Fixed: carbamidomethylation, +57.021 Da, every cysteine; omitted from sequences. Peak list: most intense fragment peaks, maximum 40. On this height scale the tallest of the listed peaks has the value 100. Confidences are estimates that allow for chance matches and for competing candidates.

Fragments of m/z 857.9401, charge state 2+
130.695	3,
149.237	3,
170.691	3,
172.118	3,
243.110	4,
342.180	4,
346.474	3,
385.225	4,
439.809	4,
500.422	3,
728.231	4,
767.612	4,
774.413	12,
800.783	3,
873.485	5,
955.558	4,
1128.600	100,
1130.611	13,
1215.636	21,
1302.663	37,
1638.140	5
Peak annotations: y8 at 774.413, y9 +V at 873.485, y12 +PSA at 1128.600, y13 +S at 1215.636, y14 +S at 1302.663, b4 at 342.180, internal ANG at 243.110
Candidate peptides: {"VANGASSPSAVTAATASPR": "90%"}
Chemical formula: C70H119N23O27
Calculated monoisotopic mass: 1713.8646 Da
Matched intensity: 76%
Bonds covered: 6 of 18
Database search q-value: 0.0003
From protein: Uncharacterized protein LOC113493908 (LOC113493908, A0A7E5VHR1)
Taxon: Trichoplusia ni
Precursor neutral mass: 1713.866 Da
Order taken from the database: V1-G4, P8-A10, T12-R19

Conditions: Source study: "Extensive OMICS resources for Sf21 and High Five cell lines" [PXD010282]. Species in the dataset: Spodoptera frugiperda and Trichoplusia ni. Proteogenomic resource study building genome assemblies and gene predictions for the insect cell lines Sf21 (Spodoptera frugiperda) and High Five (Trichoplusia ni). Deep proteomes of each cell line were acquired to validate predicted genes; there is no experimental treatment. Experimental condition: strain: High Five; material: cells; extract: tryptic peptides, high pH reversed-phase prefractionated; method: MaxQuant Andromeda peak list, HCD FTMS. The proteins were cleaved with trypsin. Fragment m/z values are singly charged equivalents where a charge could be assigned, and as recorded otherwise.